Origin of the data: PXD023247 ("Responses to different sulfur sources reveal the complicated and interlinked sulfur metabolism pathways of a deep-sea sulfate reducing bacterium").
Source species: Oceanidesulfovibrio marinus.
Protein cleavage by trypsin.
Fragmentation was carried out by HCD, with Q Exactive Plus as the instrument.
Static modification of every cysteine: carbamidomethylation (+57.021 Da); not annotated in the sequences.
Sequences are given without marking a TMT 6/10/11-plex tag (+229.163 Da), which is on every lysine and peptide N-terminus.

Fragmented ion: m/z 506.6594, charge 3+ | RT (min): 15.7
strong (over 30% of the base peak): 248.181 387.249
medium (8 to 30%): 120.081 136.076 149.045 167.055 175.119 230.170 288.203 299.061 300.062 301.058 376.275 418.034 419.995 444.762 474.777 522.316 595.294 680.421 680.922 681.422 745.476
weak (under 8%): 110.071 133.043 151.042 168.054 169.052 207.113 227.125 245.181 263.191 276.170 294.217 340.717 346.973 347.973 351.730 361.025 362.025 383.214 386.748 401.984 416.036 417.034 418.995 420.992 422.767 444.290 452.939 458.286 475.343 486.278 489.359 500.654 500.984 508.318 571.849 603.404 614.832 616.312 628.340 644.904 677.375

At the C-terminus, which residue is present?
K, lysine.

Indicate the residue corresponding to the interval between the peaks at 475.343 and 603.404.
Measured gap 128.061 versus residue mass 128.059: a match to glutamine (Q).

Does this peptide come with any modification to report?
No.

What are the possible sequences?
1) KADAAQVK, probability 99%

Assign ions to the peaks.
387.249 (b3++), 376.275 (y1), 230.170 (whole tag), 522.316 (b6++), 745.476 (y5), 475.343 (y2), 422.767 (b4++), 458.286 (b5++), 500.984 (p-NH3+++), 603.404 (y3), 571.849 (b7++), 294.217 (b1++), 500.654 (p-H2O+++)

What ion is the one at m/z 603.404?
m/z 603.404: y3, the last 3 residues (QVK), charge 1+.

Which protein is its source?
Chaperone protein DnaK (dnaK, A0A6P1ZEN0), residues 75 to 82.

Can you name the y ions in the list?
y1, y2, y3 and y5.